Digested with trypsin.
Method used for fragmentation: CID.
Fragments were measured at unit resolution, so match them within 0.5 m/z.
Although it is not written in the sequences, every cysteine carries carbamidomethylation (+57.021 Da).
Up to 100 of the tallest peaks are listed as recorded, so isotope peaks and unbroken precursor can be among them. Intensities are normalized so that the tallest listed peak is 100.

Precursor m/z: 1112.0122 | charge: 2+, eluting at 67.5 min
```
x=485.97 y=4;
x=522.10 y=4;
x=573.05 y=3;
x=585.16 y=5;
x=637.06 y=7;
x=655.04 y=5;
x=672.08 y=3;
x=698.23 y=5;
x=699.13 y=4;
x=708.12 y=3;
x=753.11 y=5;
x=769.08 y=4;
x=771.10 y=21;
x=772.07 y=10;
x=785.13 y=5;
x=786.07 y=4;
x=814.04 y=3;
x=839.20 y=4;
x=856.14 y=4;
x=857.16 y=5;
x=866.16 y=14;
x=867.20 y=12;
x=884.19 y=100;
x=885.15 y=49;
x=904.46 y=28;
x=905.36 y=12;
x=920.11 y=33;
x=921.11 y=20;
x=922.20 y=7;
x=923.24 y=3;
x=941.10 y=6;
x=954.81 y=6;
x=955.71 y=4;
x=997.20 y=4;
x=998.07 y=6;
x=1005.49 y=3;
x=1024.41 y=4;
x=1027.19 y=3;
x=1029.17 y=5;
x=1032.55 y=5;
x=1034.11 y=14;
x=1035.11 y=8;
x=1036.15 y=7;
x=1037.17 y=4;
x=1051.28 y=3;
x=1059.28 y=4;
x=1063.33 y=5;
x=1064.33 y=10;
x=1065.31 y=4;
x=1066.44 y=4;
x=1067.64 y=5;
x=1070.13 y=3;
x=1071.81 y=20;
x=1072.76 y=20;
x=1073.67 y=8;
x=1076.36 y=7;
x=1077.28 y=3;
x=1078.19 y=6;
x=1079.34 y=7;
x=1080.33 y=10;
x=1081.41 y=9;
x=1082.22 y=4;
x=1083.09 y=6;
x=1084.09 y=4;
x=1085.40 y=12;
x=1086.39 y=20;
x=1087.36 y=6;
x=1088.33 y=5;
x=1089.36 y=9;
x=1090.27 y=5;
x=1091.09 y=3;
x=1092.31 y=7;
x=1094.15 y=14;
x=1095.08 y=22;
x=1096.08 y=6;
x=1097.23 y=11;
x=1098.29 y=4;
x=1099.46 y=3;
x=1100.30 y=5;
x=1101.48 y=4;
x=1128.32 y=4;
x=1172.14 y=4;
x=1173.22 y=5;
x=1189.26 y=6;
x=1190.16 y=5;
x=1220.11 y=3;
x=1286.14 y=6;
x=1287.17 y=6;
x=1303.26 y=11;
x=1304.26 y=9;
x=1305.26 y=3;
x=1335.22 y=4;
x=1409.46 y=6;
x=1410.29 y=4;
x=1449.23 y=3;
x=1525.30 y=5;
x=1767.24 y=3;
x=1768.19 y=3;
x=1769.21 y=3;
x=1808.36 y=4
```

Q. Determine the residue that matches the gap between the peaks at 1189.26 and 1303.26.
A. That is a gap of 114.00, so it matches asparagine (N) (residue mass 114.04).

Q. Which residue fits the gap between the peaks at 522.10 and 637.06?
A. The gap comes to 114.96. The residue that fits is aspartate (D), residue mass 115.03.

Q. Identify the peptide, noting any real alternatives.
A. SAALIGDFNNWNPDADVM(+15.99)TR - 99%

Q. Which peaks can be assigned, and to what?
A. 522.10 [y4]; 637.06 [y5]; 708.12 [y6]; 920.11 [y8]; 1034.11 [y9]; 884.19 [y15^2+]; 1189.26 [b11]; 1303.26 [b12]; 921.11 [y8 isotope]; 1035.11 [y9 isotope]; 1190.16 [b11 isotope]; 1304.26 [b12 isotope]

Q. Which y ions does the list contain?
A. y4, y5, y6, y8, y9 and y15.

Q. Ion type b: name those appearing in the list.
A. b11 and b12.

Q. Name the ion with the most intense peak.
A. Ion: y15^2+. m/z: 884.19. Corresponds to the last 15 residues (GDFNNWNPDADVMTR), charge 2+.

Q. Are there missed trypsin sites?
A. Zero missed sites.